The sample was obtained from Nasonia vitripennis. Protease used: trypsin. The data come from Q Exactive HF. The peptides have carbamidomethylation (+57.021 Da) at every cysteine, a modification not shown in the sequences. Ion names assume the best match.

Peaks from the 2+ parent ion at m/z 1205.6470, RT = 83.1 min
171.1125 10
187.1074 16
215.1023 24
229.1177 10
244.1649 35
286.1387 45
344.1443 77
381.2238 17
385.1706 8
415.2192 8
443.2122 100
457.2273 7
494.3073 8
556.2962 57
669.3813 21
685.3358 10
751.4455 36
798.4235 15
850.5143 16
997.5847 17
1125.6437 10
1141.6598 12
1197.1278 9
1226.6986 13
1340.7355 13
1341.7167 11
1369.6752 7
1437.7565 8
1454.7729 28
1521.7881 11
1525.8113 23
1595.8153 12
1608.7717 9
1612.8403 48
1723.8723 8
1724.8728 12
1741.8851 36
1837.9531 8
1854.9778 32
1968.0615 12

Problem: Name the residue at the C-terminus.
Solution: Residue: lysine (K).

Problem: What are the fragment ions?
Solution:
ion	m/z
y2+	244.1649
y3+	381.2238
y4+	494.3073
y7+	751.4455
y8+	850.5143
y9+	997.5847
y10+	1125.6437
y11+	1226.6986
y12+	1340.7355
y13+	1454.7729
y14+	1525.8113
y15+	1612.8403
y16+	1741.8851
y17+	1854.9778
y18+	1968.0615
b2+	215.1023
b3+	344.1443
b4+	443.2122
b5+	556.2962
b6+	669.3813
b7+	798.4235
y13-NH3+	1437.7565
y15-NH3+	1595.8153
y16-H2O+	1723.8723
y16-NH3+	1724.8728
y17-NH3+	1837.9531
a2+	187.1074
a4+	415.2192
prec-NH3++	1197.1278
VE internal	229.1177

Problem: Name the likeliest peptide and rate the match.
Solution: DVEVILESANNTQFVGSILHPK
ID confidence: probable, 90%
Next best: nothing close

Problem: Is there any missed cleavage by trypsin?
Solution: No missed cleavages.